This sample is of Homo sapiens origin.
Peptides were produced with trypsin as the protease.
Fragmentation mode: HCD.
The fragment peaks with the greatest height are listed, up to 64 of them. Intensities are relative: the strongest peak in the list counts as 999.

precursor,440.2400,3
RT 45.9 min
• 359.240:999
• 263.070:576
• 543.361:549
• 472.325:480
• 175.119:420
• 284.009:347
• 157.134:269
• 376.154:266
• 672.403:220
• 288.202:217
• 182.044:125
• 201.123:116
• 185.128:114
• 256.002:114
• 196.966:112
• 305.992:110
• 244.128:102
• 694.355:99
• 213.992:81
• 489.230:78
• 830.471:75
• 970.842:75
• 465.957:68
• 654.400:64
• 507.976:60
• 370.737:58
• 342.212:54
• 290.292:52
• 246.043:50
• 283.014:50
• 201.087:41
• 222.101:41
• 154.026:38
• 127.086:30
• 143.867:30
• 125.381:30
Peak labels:
175.119: y1
288.202: y2
359.240: y3
472.325: y4
543.361: y5
672.403: y6
830.471: y8
263.070: b2
376.154: b3
342.212: y3-NH3
654.400: y6-H2O
157.134: int AL-CO
185.128: int AL
201.087: int AE
201.123: int LS
Candidate sequences:
  DM(+15.99)ILSAEALALR | firm
PTMs: oxidation on M2 | Molecular formula: C56H99N15O19S | Intensity explained: 72%